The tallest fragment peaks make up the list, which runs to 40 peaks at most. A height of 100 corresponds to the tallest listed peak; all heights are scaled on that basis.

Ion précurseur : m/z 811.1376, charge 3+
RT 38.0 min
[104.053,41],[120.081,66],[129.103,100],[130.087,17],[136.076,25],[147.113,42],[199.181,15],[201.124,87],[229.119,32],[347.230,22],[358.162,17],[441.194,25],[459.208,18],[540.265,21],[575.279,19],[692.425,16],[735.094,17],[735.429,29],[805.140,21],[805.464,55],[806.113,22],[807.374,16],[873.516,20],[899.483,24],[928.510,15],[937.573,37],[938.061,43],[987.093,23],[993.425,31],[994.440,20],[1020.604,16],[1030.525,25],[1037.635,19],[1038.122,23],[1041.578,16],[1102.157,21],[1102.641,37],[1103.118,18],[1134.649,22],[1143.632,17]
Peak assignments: [(120.081, "imm(F)"), (129.103, "y1-H2O"), (130.087, "y1-NH3"), (147.113, "y1"), (201.124, "a2"), (229.119, "b2"), (347.230, "y3"), (358.162, "b3"), (441.194, "b4-H2O"), (459.208, "b4"), (540.265, "b5-H2O"), (735.094, "y19^3+"), (735.429, "y19^3+ iso1"), (805.140, "prec-H2O^3+"), (805.464, "prec-NH3^3+"), (873.516, "y15^2+"), (928.510, "b8"), (937.573, "y16^2+"), (987.093, "y17^2+"), (1020.604, "y9"), (1037.635, "y18^2+"), (1041.578, "b9"), (1102.157, "y19^2+"), (1134.649, "y10")]
Likeliest peptide: DIETVKEILKQNGFDKIITVK, very strong, 99%
Intensity explained: 66%
Cleavages seen: 11 of 20
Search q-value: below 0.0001
Protein's organism: Methanococcus maripaludis
Precursor neutral mass: 2430.391 Da
Order taken from the database: D1-I2, E7-I8, K10-Q11, G13-I18, T19-V20
Further peaks fit a co-eluting peptide: ATLKENLEMMFEGETMANNEK (3+), giving y5 575.279, y7 807.374, b8 899.483, b9 1030.525

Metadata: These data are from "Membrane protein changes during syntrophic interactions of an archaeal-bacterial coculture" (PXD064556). Organisms in this study: Nitratidesulfovibrio vulgaris str. Hildenborough and Methanococcus maripaludis S2. The sample: treatment: monoculture; material: whole cells; medium: CCMA medium, anaerobic, 37 °C; time: stationary phase. Digestion enzyme: trypsin. Spectra were acquired by HCD fragmentation; the instrument was Orbitrap Exploris 480.